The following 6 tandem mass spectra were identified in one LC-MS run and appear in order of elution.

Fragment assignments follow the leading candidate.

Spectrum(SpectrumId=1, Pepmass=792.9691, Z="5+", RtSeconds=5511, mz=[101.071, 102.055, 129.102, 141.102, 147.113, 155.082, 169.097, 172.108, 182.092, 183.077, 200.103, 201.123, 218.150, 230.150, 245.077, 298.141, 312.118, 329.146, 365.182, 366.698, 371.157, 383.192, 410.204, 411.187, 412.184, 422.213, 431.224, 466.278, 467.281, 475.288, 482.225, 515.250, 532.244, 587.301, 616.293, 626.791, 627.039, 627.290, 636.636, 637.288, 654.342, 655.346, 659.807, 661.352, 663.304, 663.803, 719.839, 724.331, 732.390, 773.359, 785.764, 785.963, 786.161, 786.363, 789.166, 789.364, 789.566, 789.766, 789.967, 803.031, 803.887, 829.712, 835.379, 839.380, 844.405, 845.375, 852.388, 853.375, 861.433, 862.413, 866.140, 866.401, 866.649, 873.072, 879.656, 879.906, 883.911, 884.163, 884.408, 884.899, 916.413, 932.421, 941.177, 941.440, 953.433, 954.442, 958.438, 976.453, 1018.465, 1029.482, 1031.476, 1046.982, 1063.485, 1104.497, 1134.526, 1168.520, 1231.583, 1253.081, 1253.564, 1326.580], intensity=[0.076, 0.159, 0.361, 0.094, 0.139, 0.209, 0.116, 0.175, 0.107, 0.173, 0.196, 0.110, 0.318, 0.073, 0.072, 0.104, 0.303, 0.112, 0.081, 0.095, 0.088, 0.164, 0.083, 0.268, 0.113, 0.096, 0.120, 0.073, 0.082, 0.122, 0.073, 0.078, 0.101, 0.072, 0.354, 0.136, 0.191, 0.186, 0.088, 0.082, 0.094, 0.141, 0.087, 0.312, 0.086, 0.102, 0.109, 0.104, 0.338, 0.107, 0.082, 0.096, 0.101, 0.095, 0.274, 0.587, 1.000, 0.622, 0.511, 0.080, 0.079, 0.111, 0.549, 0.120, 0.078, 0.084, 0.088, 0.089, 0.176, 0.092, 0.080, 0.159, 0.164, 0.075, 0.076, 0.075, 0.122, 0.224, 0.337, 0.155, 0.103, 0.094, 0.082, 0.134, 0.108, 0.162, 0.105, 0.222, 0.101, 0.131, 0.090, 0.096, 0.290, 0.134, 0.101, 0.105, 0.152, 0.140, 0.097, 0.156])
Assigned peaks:
  147.113 y1
  218.150 y2
  475.288 y4
  661.352 y6
  732.390 y7
  366.698 y7^2
  861.433 y8
  431.224 y8^2
  976.453 y9
  1063.485 y10
  532.244 y10^2
  1134.526 y11
  1231.583 y12
  616.293 y12^2
  659.807 y13^2
  724.331 y14^2
  839.380 y16^2
  1018.465 y19^2
  1046.982 y20^2
  1168.520 y22^2
  803.031 y23^3
  835.379 y24^3
  873.072 y25^3
  954.442 y27^3
  200.103 b2
  329.146 b3
  129.102 y1-H2O
  201.123 y2-NH3
  587.301 y5-NH3
  844.405 y8-NH3
  422.213 y8-H2O^2
  958.438 y9-H2O
  182.092 b2-H2O
  183.077 b2-NH3
  312.118 b3-NH3
  410.204 b4-H2O
  411.187 b4-NH3
  482.225 b5-NH3
  852.388 b8-H2O
  853.375 b8-NH3
  953.433 b9-H2O
  1326.580 b12-NH3
  663.304 b12-H2O^2
  663.803 b12-NH3^2
  719.839 b13-H2O^2
  803.887 b15-H2O^2
  101.071 a1
  172.108 a2
  789.166 parent-H2O^5
  789.364 parent-NH3^5
  141.102 internal PA-CO
  169.097 internal PA
  230.150 internal TK
  245.077 internal ED
  298.141 internal PAE
  371.157 internal PASD
  412.184 internal PAEN
  102.055 imm. E
  789.566 parent-NH3^5 isotope
  789.766 parent-NH3^5 2nd isotope
  789.967 parent-NH3^5 3rd isotope
Proposed sequence: QAEVANQETKEDLPAENGETKTEESPASDEAGEKEAK with an M+1 precursor
Match confidence: 0.85
Competing matches: QAEVANQETKEDLPAEN[Deamidated]GETKTEESPASDEAGEKEAK, 0.05
Mods: none | Elemental formula: C161H259N45O71 | Calculated mass: 3958.8040 Da | Intensity explained: 70%

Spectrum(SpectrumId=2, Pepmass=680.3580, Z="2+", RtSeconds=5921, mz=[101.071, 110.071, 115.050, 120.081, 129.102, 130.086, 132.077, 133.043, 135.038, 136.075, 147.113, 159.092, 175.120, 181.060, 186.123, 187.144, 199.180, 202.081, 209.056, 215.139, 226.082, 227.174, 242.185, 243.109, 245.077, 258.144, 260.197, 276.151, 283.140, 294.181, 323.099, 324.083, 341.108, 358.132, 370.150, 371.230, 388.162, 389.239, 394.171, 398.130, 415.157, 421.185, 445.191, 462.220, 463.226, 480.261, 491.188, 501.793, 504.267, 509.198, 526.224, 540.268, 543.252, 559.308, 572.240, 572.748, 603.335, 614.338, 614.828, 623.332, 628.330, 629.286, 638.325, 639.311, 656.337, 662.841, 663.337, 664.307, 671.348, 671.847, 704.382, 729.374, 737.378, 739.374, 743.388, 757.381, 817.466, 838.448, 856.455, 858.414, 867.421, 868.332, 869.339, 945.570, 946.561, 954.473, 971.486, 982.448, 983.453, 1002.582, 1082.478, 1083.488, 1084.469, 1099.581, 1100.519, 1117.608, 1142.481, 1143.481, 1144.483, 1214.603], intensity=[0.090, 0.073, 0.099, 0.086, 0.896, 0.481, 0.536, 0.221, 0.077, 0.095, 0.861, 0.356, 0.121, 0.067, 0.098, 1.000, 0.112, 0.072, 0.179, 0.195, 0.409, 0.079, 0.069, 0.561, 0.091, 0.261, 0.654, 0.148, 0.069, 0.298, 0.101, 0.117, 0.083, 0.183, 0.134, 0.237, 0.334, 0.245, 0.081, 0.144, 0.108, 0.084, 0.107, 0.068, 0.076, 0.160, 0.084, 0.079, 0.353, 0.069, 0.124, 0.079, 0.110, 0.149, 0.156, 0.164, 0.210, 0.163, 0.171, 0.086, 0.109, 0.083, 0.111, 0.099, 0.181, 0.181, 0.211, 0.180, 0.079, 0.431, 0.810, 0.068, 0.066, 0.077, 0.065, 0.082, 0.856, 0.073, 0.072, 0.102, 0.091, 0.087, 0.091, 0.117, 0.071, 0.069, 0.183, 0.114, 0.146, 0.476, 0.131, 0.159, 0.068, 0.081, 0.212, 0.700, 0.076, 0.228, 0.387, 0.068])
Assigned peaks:
  147.113 y1
  260.197 y2
  389.239 y3
  504.267 y4
  603.335 y5
  704.382 y6
  817.466 y7
  1002.582 y9
  501.793 y9^2
  1117.608 y10
  559.308 y10^2
  623.332 y11^2
  243.109 b2
  358.132 b3
  415.157 b4
  543.252 b5
  656.337 b6
  757.381 b7
  856.455 b8
  971.486 b9
  1100.519 b10
  129.102 y1-H2O
  130.086 y1-NH3
  242.185 y2-H2O
  371.230 y3-H2O
  614.338 y11-H2O^2
  614.828 y11-NH3^2
  226.082 b2-NH3
  341.108 b3-NH3
  398.130 b4-NH3
  526.224 b5-NH3
  638.325 b6-H2O
  639.311 b6-NH3
  739.374 b7-H2O
  838.448 b8-H2O
  1083.488 b10-NH3
  671.348 parent-H2O^2
  671.847 parent-NH3^2
  186.123 internal GK
  187.144 internal IT-CO
  215.139 internal IT
  245.077 internal DE
  445.191 internal TVDE
  101.071 imm. Q
Proposed sequence: NQDGKITVDELK
Match confidence: 0.99
Mods: none | Elemental formula: C57H98N16O22 | Calculated mass: 1358.7042 Da | Precursor error: -2.0 ppm | Intensity explained: 62%

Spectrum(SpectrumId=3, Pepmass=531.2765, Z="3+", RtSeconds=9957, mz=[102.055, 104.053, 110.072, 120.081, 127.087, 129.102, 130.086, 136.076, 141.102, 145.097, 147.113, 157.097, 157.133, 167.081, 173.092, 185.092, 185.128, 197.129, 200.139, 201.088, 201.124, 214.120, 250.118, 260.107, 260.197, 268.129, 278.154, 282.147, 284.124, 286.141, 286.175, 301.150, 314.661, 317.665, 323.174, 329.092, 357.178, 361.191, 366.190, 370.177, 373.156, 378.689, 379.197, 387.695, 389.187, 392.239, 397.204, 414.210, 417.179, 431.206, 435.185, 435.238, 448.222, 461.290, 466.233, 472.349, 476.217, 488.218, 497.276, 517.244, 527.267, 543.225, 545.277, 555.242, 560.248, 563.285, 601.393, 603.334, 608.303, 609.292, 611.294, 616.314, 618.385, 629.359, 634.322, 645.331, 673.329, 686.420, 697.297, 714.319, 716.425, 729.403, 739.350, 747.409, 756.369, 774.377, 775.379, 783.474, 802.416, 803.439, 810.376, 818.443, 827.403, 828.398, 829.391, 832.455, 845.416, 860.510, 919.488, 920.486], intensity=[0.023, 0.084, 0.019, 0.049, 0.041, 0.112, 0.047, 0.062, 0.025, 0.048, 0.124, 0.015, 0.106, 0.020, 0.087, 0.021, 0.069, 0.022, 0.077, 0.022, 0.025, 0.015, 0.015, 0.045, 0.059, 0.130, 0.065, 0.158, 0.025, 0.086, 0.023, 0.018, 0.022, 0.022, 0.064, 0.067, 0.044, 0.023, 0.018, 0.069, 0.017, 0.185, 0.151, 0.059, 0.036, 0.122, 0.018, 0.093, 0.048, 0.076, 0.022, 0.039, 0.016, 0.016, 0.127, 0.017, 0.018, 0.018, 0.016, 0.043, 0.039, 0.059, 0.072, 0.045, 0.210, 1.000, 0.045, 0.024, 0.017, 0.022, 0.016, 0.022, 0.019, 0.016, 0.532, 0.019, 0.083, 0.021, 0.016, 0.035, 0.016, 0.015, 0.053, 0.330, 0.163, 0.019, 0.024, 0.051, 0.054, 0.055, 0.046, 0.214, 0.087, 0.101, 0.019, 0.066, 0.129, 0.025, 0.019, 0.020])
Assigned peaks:
  147.113 y1
  278.154 y2
  379.197 y3
  466.233 y4
  563.285 y5
  282.147 y5^2
  634.322 y6
  317.665 y6^2
  747.409 y7
  818.443 y8
  919.488 y9
  431.206 b3
  560.248 b4
  673.329 b5
  774.377 b6
  387.695 b6^2
  845.416 b7
  129.102 y1-H2O
  130.086 y1-NH3
  361.191 y3-H2O
  448.222 y4-H2O
  545.277 y5-H2O
  616.314 y6-H2O
  729.403 y7-H2O
  543.225 b4-NH3
  756.369 b6-H2O
  378.689 b6-H2O^2
  827.403 b7-H2O
  828.398 b7-NH3
  414.210 b7-H2O^2
  145.097 internal TA-CO
  157.097 internal PS-CO
  157.133 internal AL-CO
  167.081 internal PS-H2O
  173.092 internal TA
  185.092 internal PS
  185.128 internal AL
  268.129 internal PST-H2O
  286.141 internal PST
  286.175 internal ITA
  357.178 internal APST
  417.179 internal PSTM
  102.055 imm. E
  104.053 imm. M
  920.486 y9 isotope
Proposed sequence: [Carbamyl]-MQKEITALAPSTMK
Match confidence: 0.98
Mods: carbamylation on the N-terminus | Elemental formula: C67H118N18O22S2 | Calculated mass: 1590.8109 Da | Precursor error: -2.1 ppm | Intensity explained: 73%

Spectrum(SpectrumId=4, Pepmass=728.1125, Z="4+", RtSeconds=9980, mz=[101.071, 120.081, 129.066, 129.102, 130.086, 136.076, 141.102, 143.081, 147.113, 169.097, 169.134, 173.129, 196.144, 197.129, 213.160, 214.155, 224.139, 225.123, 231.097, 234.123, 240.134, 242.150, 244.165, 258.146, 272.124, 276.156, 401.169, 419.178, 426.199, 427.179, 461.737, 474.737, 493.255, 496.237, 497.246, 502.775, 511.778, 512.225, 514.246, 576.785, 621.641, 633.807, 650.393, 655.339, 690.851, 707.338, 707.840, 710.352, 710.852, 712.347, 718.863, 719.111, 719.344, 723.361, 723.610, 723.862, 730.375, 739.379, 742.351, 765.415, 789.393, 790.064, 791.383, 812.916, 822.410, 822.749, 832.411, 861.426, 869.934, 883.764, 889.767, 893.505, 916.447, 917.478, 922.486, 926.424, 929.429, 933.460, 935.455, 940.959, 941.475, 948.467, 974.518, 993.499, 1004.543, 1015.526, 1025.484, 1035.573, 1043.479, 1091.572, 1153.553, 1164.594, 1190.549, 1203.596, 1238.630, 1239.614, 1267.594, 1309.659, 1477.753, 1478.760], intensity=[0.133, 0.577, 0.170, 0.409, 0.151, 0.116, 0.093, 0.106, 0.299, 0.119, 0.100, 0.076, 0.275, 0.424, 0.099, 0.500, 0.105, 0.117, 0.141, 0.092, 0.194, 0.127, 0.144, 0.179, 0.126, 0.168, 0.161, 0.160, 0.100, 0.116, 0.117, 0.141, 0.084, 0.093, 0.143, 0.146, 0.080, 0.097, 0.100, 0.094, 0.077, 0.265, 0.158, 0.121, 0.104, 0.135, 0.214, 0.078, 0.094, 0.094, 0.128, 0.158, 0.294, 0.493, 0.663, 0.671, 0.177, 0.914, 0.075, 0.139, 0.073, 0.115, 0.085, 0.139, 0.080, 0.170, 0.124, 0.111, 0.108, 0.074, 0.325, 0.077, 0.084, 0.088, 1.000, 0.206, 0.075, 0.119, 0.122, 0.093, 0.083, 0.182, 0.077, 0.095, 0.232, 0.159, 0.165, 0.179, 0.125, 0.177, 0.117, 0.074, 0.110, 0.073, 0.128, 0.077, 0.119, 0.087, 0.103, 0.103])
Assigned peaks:
  147.113 y1
  276.156 y2
  650.393 y5
  765.415 y6
  893.505 y7
  511.778 y8^2
  1238.630 y10
  1309.659 y11
  655.339 y11^2
  690.851 y12^2
  1477.753 y13
  739.379 y13^2
  493.255 y13^3
  812.916 y14^2
  869.934 y15^2
  789.393 y20^3
  822.410 y21^3
  889.767 y23^3
  242.150 b2
  1267.594 b22^2
  129.102 y1-H2O
  130.086 y1-NH3
  258.146 y2-H2O
  1004.543 y8-H2O
  502.775 y8-H2O^2
  730.375 y13-H2O^2
  861.426 y15-NH3^2
  224.139 b2-H2O
  225.123 b2-NH3
  426.199 b4-H2O
  427.179 b4-NH3
  926.424 b8-NH3
  1025.484 b9-NH3
  1153.553 b10-NH3
  576.785 b10-H2O^2
  633.807 b11-H2O^2
  707.338 b12-H2O^2
  707.840 b12-NH3^2
  791.383 b14-H2O^2
  101.071 a1
  214.155 a2
  723.361 parent-H2O^4
  723.610 parent-NH3^4
  141.102 internal PA-CO
  143.081 internal AA
  169.097 internal PA
  240.134 internal PAA
  120.081 imm. F
  723.862 parent-NH3^4 isotope
  822.749 y21^3 isotope
  1478.760 y13 isotope
Proposed sequence: QISDVERDVQNFPAATDEKDKFVEK with an M+1 precursor
Match confidence: 0.90
Mods: none | Elemental formula: C126H198N34O45 | Calculated mass: 2907.4250 Da | Intensity explained: 59%

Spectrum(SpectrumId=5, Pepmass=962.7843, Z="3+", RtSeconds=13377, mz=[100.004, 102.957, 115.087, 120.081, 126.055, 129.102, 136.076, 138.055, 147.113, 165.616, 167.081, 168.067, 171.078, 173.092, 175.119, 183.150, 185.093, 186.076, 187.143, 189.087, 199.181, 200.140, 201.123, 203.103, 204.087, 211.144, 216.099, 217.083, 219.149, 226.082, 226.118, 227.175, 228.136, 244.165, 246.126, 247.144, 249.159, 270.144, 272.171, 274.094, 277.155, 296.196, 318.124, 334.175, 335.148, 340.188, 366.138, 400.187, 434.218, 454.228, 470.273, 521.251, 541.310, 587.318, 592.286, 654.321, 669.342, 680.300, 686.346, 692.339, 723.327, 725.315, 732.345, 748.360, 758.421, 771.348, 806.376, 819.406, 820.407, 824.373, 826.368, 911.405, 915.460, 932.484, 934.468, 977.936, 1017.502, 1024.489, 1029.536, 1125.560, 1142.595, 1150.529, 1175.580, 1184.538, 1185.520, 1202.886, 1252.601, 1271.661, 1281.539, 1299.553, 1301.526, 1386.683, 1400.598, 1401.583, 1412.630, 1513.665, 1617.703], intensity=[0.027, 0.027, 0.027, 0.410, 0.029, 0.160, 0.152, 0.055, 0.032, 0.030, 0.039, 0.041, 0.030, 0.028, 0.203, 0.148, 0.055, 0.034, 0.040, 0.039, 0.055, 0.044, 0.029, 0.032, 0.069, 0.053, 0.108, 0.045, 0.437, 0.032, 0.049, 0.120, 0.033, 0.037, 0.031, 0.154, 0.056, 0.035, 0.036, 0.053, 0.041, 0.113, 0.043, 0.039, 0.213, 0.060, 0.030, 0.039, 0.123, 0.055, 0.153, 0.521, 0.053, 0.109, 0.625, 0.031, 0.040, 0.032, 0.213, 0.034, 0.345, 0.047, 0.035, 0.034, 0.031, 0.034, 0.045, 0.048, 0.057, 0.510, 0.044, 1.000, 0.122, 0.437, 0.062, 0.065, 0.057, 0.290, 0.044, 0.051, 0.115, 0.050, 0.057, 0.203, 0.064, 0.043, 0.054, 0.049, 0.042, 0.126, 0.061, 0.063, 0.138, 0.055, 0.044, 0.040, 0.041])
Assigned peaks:
  175.119 y1
  335.148 y2
  434.218 y3
  521.251 y4
  592.286 y5
  723.327 y6
  824.373 y7
  911.405 y8
  1024.489 y9
  1299.553 y11
  1400.598 y12
  977.936 y17^2
  247.144 b2
  334.175 b3
  819.406 b7
  932.484 b8
  1029.536 b9
  1271.661 b11
  318.124 y2-NH3
  1281.539 y11-H2O
  915.460 b8-NH3
  219.149 a2
  171.078 internal ST-H2O
  183.150 internal LP-CO
  185.093 internal TT-H2O
  189.087 internal ST
  200.140 internal NL-CO
  201.123 internal LS
  203.103 internal TT
  211.144 internal LP
  216.099 internal NT
  217.083 internal SE
  228.136 internal NL
  340.188 internal PIE
  454.228 internal PIEN
  470.273 internal NKNL
  120.081 imm. F
Proposed sequence: FVSENKNLPIENTTDC[Carbamidomethyl]LSTMASVC[Carbamidomethyl]R
Match confidence: 0.99
Mods: carbamidomethylation on C16 and carbamidomethylation on C24 | Elemental formula: C119H196N34O43S3 | Calculated mass: 2885.3358 Da | Precursor error: -1.6 ppm | Intensity explained: 67%

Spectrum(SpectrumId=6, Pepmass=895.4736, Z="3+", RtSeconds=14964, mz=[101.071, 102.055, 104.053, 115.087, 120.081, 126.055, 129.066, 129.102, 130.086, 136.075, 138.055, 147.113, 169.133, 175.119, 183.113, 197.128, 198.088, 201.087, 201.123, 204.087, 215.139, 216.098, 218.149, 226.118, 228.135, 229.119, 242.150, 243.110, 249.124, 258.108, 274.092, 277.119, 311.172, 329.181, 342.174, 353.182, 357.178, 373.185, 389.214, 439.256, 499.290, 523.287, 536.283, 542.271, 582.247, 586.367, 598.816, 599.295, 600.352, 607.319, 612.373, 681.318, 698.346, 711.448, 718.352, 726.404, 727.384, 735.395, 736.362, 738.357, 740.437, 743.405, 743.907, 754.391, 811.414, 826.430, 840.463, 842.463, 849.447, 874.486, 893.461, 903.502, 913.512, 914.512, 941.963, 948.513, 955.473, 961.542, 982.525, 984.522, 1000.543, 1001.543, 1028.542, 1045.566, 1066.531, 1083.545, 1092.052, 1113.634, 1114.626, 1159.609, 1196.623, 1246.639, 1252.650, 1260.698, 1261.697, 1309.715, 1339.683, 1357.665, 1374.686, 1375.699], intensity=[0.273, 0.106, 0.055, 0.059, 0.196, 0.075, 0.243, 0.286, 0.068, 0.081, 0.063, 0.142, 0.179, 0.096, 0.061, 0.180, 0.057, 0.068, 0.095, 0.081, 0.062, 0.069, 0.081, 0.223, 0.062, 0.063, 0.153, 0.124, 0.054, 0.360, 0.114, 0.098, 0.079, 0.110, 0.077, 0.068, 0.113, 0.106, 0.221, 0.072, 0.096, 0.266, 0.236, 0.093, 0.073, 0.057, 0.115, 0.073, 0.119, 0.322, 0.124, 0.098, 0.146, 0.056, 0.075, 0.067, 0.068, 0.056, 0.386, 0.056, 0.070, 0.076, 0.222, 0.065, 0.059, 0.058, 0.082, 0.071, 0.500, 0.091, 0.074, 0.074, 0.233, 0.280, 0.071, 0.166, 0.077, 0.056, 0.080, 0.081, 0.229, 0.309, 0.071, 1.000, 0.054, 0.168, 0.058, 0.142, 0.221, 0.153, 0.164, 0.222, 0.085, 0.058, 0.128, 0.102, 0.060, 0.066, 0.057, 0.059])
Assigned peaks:
  147.113 y1
  218.149 y2
  389.214 y4
  536.283 y5
  607.319 y6
  736.362 y7
  849.447 y8
  948.513 y9
  1045.566 y10
  523.287 y10^2
  1159.609 y11
  1246.639 y12
  129.066 b2
  258.108 b3
  357.178 b4
  698.346 b7
  1083.545 b10
  542.271 b10^2
  1196.623 b11
  598.816 b11^2
  1309.715 b12
  129.102 y1-H2O
  130.086 y1-NH3
  201.123 y2-NH3
  718.352 y7-H2O
  1028.542 y10-NH3
  1357.665 y13-NH3
  735.395 y14-H2O^2
  984.522 y18-H2O^2
  582.247 b6-NH3
  681.318 b7-NH3
  754.391 b14-NH3^2
  811.414 b15-NH3^2
  101.071 a2
  329.181 a4
  169.133 internal PV-CO
  197.128 internal PV
  198.088 internal QS-H2O
  201.087 internal AE
  216.098 internal QS
  228.135 internal QV
  229.119 internal EV
  242.150 internal QL
  243.110 internal NQ
  311.172 internal NPV
  342.174 internal VNQ
  439.256 internal PVLE
  499.290 internal KEQL
  102.055 imm. E
  120.081 imm. F
Proposed sequence: GAEVNQVKEQLLQSNPVLEAFGNAK with an M+1 precursor
Match confidence: 0.90
Mods: none | Elemental formula: C117H191N33O39 | Calculated mass: 2682.3977 Da | Intensity explained: 62%

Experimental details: The sample analysed here came from Homo sapiens. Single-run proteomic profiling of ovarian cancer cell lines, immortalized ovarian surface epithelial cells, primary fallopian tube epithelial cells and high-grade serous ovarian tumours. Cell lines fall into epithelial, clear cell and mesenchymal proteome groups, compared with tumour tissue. Conditions of this sample: material: cell line; strain: PEO1. Proteins were cut into peptides with trypsin. Fragmentation was done with HCD.